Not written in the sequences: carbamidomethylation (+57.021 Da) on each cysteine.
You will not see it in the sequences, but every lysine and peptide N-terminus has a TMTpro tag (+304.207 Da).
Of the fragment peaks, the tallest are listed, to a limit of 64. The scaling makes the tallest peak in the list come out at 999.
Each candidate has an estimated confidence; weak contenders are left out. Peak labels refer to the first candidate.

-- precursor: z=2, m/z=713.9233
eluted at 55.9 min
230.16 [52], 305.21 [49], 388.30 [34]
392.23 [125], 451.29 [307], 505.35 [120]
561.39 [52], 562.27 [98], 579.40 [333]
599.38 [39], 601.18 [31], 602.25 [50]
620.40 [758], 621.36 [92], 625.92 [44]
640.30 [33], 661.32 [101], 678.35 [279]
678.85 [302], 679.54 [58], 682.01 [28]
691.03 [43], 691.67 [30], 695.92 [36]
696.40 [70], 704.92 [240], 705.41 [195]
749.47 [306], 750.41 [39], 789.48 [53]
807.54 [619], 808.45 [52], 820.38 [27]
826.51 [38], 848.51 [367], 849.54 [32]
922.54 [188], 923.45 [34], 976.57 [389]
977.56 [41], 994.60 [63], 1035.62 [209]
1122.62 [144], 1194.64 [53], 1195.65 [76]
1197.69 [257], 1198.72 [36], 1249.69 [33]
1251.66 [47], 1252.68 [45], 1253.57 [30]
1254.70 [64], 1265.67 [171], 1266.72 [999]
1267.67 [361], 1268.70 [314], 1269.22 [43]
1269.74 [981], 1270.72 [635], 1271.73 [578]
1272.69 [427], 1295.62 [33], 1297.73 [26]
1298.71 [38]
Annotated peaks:
- 451.29: y1
- 579.40: y2
- 678.35: y3
- 807.54: y4
- 922.54: y5
- 1035.62: y6
- 392.23: b1
- 505.35: b2
- 620.40: b3
- 749.47: b4
- 848.51: b5
- 976.57: b6
- 561.39: y2-H2O
- 789.48: y4-H2O
- 704.92: precursor-H2O^2+
- 621.36: b3 M+1
- 750.41: b4 M+1
- 808.45: y4 M+1
- 849.54: b5 M+1
- 923.45: y5 M+1
- 977.56: b6 M+1
Best match: SLDEVQK
Assignment confidence: 99%
Molecular formula: C50[13C]14H109N11[15N]4O20; Mass error: -0.3 ppm; Share of listed intensity explained: 40%; Bonds covered: 6 of 6; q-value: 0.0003; Source protein: tRNA-dependent lipid II--amino acid ligase (KY5_4039, A0A291QC39); Location: 185-191; Residues whose order the peaks leave open: none

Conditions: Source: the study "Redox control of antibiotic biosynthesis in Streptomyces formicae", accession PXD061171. Origin (species): Streptomyces formicae. Conditions of this sample: material: whole-cell biomass; medium: SFM agar; time: 5 days growth. Proteolysis was carried out with trypsin. Setup: Orbitrap Eclipse, CID. Fragment m/z values are accurate only to about 0.5.